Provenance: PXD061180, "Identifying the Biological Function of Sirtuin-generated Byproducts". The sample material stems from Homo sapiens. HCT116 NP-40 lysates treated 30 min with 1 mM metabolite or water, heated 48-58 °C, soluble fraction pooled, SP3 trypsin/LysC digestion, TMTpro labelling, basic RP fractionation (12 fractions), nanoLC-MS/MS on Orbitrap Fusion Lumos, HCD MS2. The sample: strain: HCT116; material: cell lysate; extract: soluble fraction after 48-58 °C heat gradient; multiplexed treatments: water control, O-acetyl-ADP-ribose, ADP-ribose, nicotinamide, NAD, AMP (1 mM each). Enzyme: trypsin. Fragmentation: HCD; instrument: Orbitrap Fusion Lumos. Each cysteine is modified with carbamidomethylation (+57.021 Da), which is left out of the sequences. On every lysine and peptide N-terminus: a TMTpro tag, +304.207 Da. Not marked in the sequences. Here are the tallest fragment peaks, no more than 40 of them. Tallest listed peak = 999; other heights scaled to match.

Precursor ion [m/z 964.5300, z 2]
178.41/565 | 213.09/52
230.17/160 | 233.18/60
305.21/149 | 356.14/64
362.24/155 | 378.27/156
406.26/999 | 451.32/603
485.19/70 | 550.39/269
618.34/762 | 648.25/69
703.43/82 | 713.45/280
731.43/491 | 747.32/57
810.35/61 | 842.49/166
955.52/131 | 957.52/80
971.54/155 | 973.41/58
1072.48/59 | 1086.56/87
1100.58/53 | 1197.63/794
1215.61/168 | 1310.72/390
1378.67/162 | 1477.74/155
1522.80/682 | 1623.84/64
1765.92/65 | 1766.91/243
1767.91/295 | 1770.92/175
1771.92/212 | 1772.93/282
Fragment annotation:
213.09  int. PD
305.21  tag ion
356.14  int. PEE
378.27  a1
406.26  b1
451.32  y1
485.19  int. PEEE
550.39  y2
618.34  b3
648.25  int. PEEEY
703.43  a4
713.45  y3
731.43  b4
747.32  int. PEEEYV
842.49  y4
955.52  precursor-H2O++
957.52  b6
971.54  y5
1086.56  b7
1100.58  y6
1197.63  y7
1215.61  b8
1310.72  y8
1378.67  b9
1477.74  b10
1522.80  y10
Candidate: TPDLPEEEYVK
Posterior probability: 0.99
PTMs: only the fixed ones | Calculated monoisotopic mass: 1927.0436 Da | Precursor mass error: +1.0 ppm | Intensity explained: 74% | Protein match: Telomeric repeat-binding factor 2-interacting protein 1 (TERF2IP, Q9NYB0) | Residues: 230-240 | Organism: Homo sapiens